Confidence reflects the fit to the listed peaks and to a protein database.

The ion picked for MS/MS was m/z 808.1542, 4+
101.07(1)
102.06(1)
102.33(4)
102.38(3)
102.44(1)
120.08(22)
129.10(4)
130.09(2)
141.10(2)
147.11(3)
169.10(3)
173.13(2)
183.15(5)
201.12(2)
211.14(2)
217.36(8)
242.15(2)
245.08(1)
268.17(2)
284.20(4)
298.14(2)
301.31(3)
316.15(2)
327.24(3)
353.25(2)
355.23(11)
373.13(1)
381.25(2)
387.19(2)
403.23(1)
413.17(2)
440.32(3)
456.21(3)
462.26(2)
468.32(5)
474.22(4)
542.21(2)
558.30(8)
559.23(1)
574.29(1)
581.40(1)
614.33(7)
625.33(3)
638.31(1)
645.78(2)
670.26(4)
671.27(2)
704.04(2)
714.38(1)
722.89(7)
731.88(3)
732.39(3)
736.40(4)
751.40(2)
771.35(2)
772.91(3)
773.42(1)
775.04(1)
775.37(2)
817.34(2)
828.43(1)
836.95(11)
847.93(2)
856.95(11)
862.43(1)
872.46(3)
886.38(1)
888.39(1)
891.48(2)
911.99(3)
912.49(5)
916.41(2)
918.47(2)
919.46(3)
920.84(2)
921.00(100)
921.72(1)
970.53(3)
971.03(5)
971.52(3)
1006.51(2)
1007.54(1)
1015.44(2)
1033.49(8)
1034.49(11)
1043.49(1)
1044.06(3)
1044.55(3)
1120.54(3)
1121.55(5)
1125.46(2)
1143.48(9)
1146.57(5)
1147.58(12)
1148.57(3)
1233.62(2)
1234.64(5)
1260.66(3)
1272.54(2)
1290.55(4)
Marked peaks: imm Q (101.07) | imm E (102.06) | imm F (120.08) | y1-H2O (129.10) | y1-NH3 (130.09) | PA-CO internal (141.10) | y1 (147.11) | PA internal (169.10) | a2 (173.13) | PL-CO internal (183.15) | b2 (201.12) | PL internal (211.14) | ED internal (245.08) | VPA internal (268.17) | b3-H2O (298.14) | b3 (316.15) | DEQ internal (373.13) | b4 (387.19) | PAED internal (413.17) | b5-H2O (456.21) | b5 (474.22) | PAEDE internal (542.21) | y15+++ (558.30) | y17+++ (614.33) | y11++ (625.33) | y13++ (731.88) | b8 (771.35) | y15-NH3++ (828.43) | y15++ (836.95) | y16++ (872.46) | b9 (886.38) | y17-H2O++ (911.99) | y17-NH3++ (912.49) | y25+++ (919.46) | y17++ (921.00) | y18++ (970.53) | y18++ iso1 (971.03) | y19++ (1044.06) | b11-H2O (1125.46) | b11 (1143.48) | b12-H2O (1272.54) | b12 (1290.55)
Matches:
- LSDASPAEDEQFVPAPLNVAETSSSVRERK - very high, 99%
Modified residues: none; Calculated monoisotopic mass: 3228.5899 Da; Share of listed intensity explained: 57%; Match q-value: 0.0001; Taxon: Mus musculus

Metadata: The biological material was derived from Mus musculus. The sample: strain: C57BL/10J; extract: SDS lysate, MED FASP LysC and trypsin digest. Digest: trypsin. Acquisition details: instrument Q Exactive HF, fragmentation HCD.